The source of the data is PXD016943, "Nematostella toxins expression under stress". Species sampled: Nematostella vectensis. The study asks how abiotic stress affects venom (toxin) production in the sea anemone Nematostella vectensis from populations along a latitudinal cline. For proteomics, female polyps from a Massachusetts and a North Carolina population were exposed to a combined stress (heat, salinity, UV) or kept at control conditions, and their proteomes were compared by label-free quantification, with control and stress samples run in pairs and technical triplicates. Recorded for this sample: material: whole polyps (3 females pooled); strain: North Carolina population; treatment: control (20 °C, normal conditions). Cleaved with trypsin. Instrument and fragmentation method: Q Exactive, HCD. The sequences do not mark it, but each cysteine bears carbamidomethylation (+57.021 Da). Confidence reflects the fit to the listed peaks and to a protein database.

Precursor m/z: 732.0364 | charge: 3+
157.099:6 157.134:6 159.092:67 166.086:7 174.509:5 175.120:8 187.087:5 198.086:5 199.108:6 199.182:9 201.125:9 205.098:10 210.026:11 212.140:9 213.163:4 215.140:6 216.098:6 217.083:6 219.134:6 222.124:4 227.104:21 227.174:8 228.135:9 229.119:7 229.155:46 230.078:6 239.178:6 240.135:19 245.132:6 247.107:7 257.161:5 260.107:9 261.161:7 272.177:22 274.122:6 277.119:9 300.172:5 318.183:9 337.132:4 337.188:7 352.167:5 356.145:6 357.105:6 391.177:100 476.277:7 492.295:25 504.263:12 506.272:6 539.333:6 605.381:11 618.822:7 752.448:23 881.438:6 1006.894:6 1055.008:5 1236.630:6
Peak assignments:
| m/z | ion |
|---|---|
| 159.09 | immonium W |
| 175.12 | y1 |
| 257.16 | y2-NH3 |
| 272.18 | a2 |
| 300.17 | b2 |
| 318.18 | int(AFV) |
| 356.15 | int(PEE) |
| 492.30 | y4 |
| 605.38 | y5 |
| 618.82 | y10++ |
| 752.45 | y6 |
| 1236.63 | y10 |
Sequence: WLLDQQSSPEEEFIAFVR
Probability correct: 90%
Mods: none | Monoisotopic mass: 2193.0742 Da | Intensity explained: 30% | Bonds covered: 6 of 17 | From protein: Mab-21-like HhH/H2TH-like domain-containing protein (NEMVEDRAFT_v1g199927, A7RP02) | Location: 499-516 | Species: Nematostella vectensis